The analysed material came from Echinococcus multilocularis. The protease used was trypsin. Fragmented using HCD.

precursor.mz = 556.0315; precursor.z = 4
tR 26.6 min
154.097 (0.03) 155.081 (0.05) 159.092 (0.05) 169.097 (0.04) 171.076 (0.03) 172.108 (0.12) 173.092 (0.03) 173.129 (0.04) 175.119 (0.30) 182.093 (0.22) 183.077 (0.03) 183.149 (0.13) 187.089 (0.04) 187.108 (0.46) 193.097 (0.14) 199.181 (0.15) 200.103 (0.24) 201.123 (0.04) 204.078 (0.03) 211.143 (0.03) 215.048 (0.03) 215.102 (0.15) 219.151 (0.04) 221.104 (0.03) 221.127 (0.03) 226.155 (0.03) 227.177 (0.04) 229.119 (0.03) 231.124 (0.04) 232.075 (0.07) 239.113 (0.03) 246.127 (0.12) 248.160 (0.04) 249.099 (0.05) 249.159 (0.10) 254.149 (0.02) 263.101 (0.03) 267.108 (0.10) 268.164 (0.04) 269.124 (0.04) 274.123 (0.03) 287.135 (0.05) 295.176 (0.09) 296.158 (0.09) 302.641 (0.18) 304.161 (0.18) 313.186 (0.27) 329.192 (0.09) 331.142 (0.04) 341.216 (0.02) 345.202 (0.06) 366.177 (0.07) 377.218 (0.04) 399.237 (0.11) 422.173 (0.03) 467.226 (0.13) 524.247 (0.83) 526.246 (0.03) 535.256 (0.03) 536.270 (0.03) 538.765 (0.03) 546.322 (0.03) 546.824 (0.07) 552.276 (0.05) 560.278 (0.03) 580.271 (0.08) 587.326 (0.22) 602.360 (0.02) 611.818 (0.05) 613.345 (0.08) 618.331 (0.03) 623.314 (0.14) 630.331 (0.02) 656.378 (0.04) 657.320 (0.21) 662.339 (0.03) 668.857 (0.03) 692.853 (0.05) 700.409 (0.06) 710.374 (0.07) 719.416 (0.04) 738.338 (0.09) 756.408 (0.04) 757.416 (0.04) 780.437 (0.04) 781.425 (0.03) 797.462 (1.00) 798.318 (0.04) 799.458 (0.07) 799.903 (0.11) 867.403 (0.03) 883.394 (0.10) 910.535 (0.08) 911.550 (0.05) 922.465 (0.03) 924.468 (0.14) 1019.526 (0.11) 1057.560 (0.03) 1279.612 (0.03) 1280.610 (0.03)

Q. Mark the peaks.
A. 175.12 is y1 +R; 304.16 is y2 +E; 467.23 is y3 +Y; 524.25 is y4 +G; 623.31 is y5 +V; 738.34 is y6 +D; 1279.61 is y11; 215.10 is b2 +DV; 580.27 is b5 +VEH; 618.33 is b11^2; 668.86 is b12^2 +T; 799.90 is b14^2 +FD; 287.14 is y2-NH3; 867.40 is y7-H2O; 296.16 is b3-H2O; 924.47 is b8-H2O; 560.28 is b10-NH3^2; 187.11 is a2; 552.28 is a5; 366.18 is int(VEH); 657.32 is int(PPVTFD); 1280.61 is y11+i

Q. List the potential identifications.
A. DVVEHPKHPPVTFDVGYER (prob. 0.99)

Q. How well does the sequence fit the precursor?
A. m/z calculated: 556.0314. Resulting error: +0.2 ppm.

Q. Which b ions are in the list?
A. b2, b5, b11, b12 and b14.

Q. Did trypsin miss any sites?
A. Total missed: 1 (after K7).

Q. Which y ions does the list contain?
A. y1, y2, y3, y4, y5, y6 and y11.